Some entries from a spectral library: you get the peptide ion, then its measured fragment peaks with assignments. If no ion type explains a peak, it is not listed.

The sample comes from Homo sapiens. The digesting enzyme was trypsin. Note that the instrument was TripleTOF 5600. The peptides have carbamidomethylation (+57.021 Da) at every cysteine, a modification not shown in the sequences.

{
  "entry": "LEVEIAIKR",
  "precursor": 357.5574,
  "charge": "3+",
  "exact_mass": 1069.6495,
  "m_z": [175.117, 215.140, 286.185, 303.218, 365.230, 416.301, 453.230, 487.344, 600.431, 828.544, 939.589, 957.577],
  "relInt": [20, 66, 26, 13, 13, 27, 13, 80, 74, 100, 41, 53],
  "ann": ["y1", "a2", "y2-17", "y2", "y6(2+)", "y3", "b4-18", "y4", "y5", "y7", "y8-18", "y8"]
}
Estimated confidence: 99%

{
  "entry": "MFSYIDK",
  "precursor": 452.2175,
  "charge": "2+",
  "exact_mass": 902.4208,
  "m_z": [251.123, 279.114, 538.292, 625.321, 772.385],
  "relInt": [33, 13, 14, 100, 86],
  "ann": ["a2", "b2", "y4", "y5", "y6"]
}
Estimated confidence: 98%